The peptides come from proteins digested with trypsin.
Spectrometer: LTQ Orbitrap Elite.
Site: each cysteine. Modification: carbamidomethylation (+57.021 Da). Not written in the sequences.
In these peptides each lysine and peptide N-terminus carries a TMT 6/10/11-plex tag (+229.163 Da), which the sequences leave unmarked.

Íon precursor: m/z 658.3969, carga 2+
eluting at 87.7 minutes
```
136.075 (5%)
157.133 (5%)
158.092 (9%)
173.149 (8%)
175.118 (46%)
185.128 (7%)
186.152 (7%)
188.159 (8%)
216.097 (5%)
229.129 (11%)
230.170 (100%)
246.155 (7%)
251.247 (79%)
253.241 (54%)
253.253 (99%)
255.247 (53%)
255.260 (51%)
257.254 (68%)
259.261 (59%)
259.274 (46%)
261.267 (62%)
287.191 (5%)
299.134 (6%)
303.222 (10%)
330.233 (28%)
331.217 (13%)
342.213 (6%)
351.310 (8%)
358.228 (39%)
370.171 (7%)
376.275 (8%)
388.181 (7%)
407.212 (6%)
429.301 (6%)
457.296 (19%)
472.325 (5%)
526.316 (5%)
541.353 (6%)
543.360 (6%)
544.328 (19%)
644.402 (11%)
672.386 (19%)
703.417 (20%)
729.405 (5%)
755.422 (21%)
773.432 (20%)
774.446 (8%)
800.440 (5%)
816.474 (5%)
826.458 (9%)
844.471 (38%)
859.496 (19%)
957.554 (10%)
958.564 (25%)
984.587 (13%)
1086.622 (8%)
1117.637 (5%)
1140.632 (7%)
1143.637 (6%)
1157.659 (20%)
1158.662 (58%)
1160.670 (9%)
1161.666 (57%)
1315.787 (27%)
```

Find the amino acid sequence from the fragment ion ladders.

The 2+ precursor ion, m/z 658.3969, has neutral mass 1314.779 Da.

For the y series, read from the C-terminus and start from water plus a proton (19.018):
y1 175.118: +156.100 = R
y2 246.155: +71.037 = A
y4 472.325: +226.170 = a mass that would fit L/I + L/I
y5 543.360: +71.035 = A
y6 644.402: +101.042 = T
y8 859.496: +215.094 = a gap (could be N + T, or Q + S, in either order)
y9 958.564: +99.068 = V
From the final y ion to the whole peptide (MH+): 357.22 = Q with the terminal +229.16

In the b series, reading runs from the N-terminus and begins at a proton (1.007):
b1 358.228: +357.221 = Q with the terminal +229.16
b2 457.296: +99.068 = V
b3 544.328: +87.032 = S
b4 672.386: +128.058 = Q
b5 773.432: +101.046 = T
b6 844.471: +71.039 = A
b7 957.554: +113.083 = L/I
Subtract the last b ion from the whole peptide (MH+, less water): 340.22 = an unresolved gap

b 957.554 plus y 246.155 differs from the neutral mass plus two protons by 113.08 = L/I

Sequence matched: QVSQTAILAR (theoretical mass 1314.782 Da). Caveat: nothing in these steps tells L from I.

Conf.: almost certain, 99%
Labelled peaks: 175.118 = y1, 246.155 = y2, 472.325 = y4, 543.360 = y5, 644.402 = y6, 859.496 = y8, 958.564 = y9, 358.228 = b1, 457.296 = b2, 544.328 = b3, 672.386 = b4, 773.432 = b5, 844.471 = b6, 957.554 = b7, 158.092 = y1-NH3, 229.129 = y2-NH3, 342.213 = y3-NH3, 526.316 = b3-H2O, 755.422 = b5-H2O, 826.458 = b6-H2O, 330.233 = a1, 429.301 = a2, 816.474 = a6, 1315.787 = prec, 388.181 = internal SQTA, 230.170 = intact tag